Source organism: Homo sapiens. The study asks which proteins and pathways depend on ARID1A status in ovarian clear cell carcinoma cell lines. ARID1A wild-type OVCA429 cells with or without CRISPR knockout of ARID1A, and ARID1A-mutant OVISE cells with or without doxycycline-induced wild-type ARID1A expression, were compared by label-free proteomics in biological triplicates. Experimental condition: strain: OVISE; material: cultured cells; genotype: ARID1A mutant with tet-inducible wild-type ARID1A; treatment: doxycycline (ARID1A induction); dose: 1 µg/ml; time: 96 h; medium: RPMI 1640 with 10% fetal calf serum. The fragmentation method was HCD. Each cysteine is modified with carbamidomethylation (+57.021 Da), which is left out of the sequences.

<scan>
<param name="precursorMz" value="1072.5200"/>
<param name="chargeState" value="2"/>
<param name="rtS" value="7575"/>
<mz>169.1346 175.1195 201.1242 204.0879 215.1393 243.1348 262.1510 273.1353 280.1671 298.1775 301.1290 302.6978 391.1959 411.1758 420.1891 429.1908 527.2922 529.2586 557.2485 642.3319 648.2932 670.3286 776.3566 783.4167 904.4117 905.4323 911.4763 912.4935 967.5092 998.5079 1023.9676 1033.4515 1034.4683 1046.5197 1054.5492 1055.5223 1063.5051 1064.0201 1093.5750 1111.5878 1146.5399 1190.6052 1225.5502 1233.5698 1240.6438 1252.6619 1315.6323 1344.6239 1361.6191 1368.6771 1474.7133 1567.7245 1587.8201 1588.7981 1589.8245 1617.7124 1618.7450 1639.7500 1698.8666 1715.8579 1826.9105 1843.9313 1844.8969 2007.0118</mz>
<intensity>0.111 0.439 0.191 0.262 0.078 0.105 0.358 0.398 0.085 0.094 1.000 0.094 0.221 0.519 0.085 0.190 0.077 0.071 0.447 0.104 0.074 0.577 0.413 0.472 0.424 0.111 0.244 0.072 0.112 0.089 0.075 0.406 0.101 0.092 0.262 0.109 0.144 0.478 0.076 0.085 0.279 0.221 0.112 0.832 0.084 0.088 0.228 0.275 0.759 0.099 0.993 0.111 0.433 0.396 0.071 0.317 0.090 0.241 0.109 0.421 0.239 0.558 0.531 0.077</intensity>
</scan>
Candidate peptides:
1) HYQQLLQSLEQGAQEESR	near certain
Chemical formula: C90H142N28O33 | Source protein: Plectin (PLEC, Q15149) | Protein positions: 1101-1118 | Protein's organism: Homo sapiens | Precursor neutral mass: 2143.025 Da | Stretches of unproven order: G12-A13, Q14-E15
Matched peaks: y_1 175.1195; y_2 262.1510; y_3 391.1959; y_5 648.2932; y_7 776.3566; y_8 904.4117; y_9 1033.4515; y_10 1146.5399; y_11 1233.5698; y_12 1361.6191; y_13 1474.7133; y_14 1587.8201; y_15 1715.8579; y_16 1843.9313; y_17 2007.0118; b_2 301.1290; b_3 429.1908; b_4 557.2485; b_5 670.3286; b_6 783.4167; b_7 911.4763; b_8 998.5079; b_9 1111.5878; b_10 1240.6438; b_11 1368.6771; y_12-NH3 1344.6239; y_16-NH3 1826.9105; b_3-H2O 411.1758; b_9-H2O 1093.5750; a_2 273.1353; a_5 642.3319; parent-H2O++ 1063.5051; parent-NH3++ 1064.0201; internal SL 201.1242; internal LE-CO 215.1393; internal LE 243.1348; internal YQQ 420.1891